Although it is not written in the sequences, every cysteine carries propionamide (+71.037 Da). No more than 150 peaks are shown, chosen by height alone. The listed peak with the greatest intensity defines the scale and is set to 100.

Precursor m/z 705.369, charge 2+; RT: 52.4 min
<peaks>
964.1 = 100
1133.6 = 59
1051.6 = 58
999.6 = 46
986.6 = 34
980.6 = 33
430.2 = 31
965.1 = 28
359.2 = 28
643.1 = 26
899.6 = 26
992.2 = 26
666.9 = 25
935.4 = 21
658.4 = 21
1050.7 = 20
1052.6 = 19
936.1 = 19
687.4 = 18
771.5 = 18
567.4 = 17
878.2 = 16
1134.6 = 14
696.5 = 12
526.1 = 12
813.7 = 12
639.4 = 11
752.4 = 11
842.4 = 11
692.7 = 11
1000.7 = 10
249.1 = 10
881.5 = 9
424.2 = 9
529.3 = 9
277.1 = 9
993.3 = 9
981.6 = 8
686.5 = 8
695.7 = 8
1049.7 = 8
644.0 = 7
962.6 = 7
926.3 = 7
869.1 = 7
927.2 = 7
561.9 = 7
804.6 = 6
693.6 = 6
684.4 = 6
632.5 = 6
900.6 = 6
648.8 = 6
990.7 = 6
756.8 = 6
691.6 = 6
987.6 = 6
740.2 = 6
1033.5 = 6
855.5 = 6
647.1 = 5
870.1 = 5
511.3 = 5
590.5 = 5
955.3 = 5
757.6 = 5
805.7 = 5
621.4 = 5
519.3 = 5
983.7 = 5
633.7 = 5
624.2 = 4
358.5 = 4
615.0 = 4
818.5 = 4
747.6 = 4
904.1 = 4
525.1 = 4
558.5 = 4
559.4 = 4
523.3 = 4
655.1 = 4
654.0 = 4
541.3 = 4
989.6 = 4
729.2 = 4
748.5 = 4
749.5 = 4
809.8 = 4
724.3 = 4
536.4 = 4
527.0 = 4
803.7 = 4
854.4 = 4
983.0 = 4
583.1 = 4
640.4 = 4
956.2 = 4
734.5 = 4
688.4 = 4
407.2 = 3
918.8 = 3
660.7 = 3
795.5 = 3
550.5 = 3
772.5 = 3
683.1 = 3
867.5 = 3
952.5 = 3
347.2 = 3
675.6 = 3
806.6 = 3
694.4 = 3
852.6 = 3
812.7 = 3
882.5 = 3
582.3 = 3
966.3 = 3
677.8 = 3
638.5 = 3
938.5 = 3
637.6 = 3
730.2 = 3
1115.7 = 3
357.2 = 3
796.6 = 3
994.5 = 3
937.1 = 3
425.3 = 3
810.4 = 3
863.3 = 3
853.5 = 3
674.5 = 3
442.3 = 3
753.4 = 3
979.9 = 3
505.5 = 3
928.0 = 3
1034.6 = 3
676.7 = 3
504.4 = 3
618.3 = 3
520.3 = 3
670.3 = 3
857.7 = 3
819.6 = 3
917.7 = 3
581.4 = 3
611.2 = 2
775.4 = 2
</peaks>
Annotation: 359.2: y(3); 430.2: y(4); 529.3: y(5); 658.4: y(6); 771.5: y(7); 842.4: y(8); 899.6: y(9); 986.6: y(10); 1133.6: y(11); 567.4: y(11)²⁺; 277.1: b(2); 424.2: b(3); 511.3: b(4); 639.4: b(6); 752.4: b(7); 881.5: b(8); 980.6: b(9); 1051.6: b(10); 734.5: b(7)-H2O; 1033.5: b(10)-H2O; 249.1: a(2); 696.5: precursor-H2O²⁺; 425.3: b(3) M+1; 772.5: y(7) M+1; 900.6: y(9) M+1; 981.6: b(9) M+1; 987.6: y(10) M+1; 1034.6: b(10)-H2O M+1; 1052.6: b(10) M+1; 1134.6: y(11) M+1
Best match: LYFSGAIEVAPDK (0.99)
Molecular formula: C66H100N14O20; Share of listed intensity explained: 37%; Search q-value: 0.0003; Residues whose order the peaks leave open: L1-Y2, P11-K13

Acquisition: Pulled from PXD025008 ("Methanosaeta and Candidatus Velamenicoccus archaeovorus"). The sample: run type: fraction series; organism: Methanosaeta and Candidatus Velamenicoccus archaeovorus (enrichment culture); material: cells; medium: methanogenic medium with limonene as carbon source; fraction: gel slice 10. Digested with trypsin. MS2 spectra: CID, acquired on LTQ Orbitrap Velos. Fragment tolerance: 0.5 m/z.